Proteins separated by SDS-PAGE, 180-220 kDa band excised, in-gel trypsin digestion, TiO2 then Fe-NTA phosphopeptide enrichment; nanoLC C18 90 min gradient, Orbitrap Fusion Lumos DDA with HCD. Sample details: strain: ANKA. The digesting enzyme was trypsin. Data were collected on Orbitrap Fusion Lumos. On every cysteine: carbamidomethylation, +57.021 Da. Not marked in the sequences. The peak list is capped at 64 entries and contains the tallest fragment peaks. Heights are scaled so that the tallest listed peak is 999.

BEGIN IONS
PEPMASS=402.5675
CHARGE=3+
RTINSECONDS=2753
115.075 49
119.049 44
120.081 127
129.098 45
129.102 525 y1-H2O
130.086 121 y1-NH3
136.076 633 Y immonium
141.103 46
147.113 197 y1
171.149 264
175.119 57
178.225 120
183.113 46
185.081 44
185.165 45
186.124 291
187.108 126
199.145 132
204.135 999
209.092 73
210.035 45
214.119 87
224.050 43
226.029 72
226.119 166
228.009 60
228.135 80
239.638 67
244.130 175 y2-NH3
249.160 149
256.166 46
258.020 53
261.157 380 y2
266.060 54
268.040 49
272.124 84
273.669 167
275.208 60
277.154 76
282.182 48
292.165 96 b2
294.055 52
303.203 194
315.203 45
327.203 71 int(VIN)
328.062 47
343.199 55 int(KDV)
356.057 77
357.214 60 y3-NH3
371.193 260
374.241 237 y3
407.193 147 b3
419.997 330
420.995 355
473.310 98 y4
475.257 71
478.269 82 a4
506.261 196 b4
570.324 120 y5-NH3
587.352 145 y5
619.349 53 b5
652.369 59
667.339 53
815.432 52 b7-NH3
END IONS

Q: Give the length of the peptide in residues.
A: It has 10 residues.

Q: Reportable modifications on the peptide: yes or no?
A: No modifications to list.

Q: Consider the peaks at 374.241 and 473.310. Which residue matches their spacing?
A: The separation is 99.069, consistent with valine (V) at residue mass 99.068.

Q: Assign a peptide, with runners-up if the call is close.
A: YKDVINVLNK
Chance of being right: 0.99